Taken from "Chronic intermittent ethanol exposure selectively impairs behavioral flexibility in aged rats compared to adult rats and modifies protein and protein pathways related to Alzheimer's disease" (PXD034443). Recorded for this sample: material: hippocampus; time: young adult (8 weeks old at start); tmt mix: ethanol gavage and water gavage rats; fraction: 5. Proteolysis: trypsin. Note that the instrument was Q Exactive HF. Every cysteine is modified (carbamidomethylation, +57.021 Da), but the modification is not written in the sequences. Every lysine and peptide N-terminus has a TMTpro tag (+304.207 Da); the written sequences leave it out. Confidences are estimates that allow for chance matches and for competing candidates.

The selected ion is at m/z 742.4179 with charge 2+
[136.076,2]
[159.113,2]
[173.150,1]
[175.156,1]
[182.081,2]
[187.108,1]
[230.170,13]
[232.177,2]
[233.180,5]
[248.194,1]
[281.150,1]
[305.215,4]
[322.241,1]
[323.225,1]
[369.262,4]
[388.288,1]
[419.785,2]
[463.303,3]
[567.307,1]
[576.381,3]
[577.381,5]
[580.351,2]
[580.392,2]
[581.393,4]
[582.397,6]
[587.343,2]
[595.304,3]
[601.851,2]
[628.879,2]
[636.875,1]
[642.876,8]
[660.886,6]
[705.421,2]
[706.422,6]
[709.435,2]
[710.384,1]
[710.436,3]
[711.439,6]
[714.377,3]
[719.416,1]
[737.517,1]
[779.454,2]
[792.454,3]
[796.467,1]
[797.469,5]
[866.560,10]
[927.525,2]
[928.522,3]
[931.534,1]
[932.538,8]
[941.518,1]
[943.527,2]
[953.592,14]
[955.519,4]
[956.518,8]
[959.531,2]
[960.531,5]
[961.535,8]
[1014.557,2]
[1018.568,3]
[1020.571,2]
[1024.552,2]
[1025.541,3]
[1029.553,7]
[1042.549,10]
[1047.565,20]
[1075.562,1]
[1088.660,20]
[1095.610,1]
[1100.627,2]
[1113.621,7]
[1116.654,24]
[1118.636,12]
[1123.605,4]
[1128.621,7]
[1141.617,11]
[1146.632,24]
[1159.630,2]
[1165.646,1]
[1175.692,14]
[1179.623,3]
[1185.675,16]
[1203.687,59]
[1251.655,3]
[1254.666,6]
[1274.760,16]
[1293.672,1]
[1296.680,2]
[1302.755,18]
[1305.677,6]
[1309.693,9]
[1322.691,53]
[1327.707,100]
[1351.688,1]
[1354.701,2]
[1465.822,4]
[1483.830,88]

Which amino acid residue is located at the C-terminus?
Y (tyrosine).

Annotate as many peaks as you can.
[(1483.830, "parent"), (1203.687, "b5"), (1116.654, "b4"), (1088.660, "a4"), (1302.755, "b6"), (1274.760, "a6"), (1185.675, "b5-H2O"), (1175.692, "a5"), (953.592, "b3"), (866.560, "b2"), (642.876, "b6-H2O 2+"), (305.215, "tag ion"), (182.081, "y1"), (136.076, "imm(Y)"), (737.517, "b1"), (281.150, "y2")]

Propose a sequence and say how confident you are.
KESYSVY - 95%

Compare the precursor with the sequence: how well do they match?
Against the calculated m/z of 742.4180, the error is -0.2 ppm.